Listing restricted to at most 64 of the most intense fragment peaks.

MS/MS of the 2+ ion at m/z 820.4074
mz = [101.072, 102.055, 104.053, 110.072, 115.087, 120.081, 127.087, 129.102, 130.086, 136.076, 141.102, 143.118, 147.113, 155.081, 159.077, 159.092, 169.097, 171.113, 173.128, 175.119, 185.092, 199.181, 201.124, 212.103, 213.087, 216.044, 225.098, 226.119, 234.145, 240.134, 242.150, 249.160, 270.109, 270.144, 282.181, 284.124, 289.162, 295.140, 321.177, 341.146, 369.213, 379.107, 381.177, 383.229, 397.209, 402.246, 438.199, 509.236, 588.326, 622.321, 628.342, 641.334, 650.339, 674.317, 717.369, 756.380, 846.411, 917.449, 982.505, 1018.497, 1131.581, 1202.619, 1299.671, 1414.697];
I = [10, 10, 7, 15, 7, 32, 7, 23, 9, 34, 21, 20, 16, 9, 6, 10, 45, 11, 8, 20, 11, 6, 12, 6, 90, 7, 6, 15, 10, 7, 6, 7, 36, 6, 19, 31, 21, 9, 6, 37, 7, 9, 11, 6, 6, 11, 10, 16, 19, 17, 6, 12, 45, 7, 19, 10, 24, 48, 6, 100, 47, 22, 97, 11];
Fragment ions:
| m/z | ion |
|---|---|
| 1018.497 | y9 |
| 1299.671 | y12 |
| 213.087 | internal PD |
| 917.449 | y8 |
| 1131.581 | y10 |
| 169.097 | internal PA |
| 650.339 | y12++ |
| 341.146 | b4 |
| 270.109 | internal GPD |
| 284.124 | internal DPA |
| 846.411 | y7 |
| 1202.619 | y11 |
| 141.102 | internal PA-CO |
| 289.162 | y3 |
| 175.119 | y1 |
| 143.118 | internal LG-CO |
| 588.326 | y5 |
| 282.181 | internal PAL |
| 717.369 | y6 |
| 622.321 | b7 |
| 509.236 | b6 |
| 226.119 | b3 |
| 641.334 | y12-H2O++ |
| 185.092 | internal PD-CO |
| 1414.697 | y13 |
| 381.177 | internal PDPA |
| 402.246 | y4 |
| 171.113 | internal LG |
| 102.055 | Imm-E |
| 159.092 | Imm-W |
| 756.380 | y14++ |
| 101.072 | a2 |
| 438.199 | b5 |
| 155.081 | internal GP |
| 127.087 | internal GP-CO |
| 383.229 | internal PALT |
| 397.209 | internal DPAL |
Matches:
1. AGPDPALTAEEWLGGR [99%]
Formula: C72H110N20O24 | Matched intensity: 77% | Protein match: Coronin-1A (CORO1A, P31146) | Observed mass: 1638.800 Da

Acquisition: The biological source of the sample is Homo sapiens. Experimental condition: material: saliva; clinical group: healthy; fraction: 6. Peptide fragmentation: HCD.